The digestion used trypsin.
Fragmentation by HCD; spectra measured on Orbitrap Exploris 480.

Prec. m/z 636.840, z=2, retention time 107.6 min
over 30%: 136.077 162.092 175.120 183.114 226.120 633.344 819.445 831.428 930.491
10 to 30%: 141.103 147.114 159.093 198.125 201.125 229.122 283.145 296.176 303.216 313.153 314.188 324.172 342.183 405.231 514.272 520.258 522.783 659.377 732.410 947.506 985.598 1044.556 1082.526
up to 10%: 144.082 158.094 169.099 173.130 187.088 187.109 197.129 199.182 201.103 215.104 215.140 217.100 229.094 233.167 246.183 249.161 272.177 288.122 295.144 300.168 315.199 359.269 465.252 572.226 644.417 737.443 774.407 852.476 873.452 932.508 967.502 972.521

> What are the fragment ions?
175.120 y1 +R; 405.231 y3 +MV; 520.258 y4 +D; 633.344 y5 +L; 732.410 y6 +V; 819.445 y7 +S; 947.506 y8 +Q; 1044.556 y9 +P; 522.783 y9++; 229.122 b2 +LD; 158.094 y1-NH3; 465.252 y8-H2O++; 514.272 y9-NH3++; 201.125 a2; 295.144 int PQS-H2O; 313.153 int PQS

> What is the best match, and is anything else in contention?
LDPQSVLDMVR [99%]

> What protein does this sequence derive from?
Band 7 domain-containing protein (A0A8R2DN19), residues 116 to 126; number of other genes with the same peptide: 1.

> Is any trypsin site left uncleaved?
No.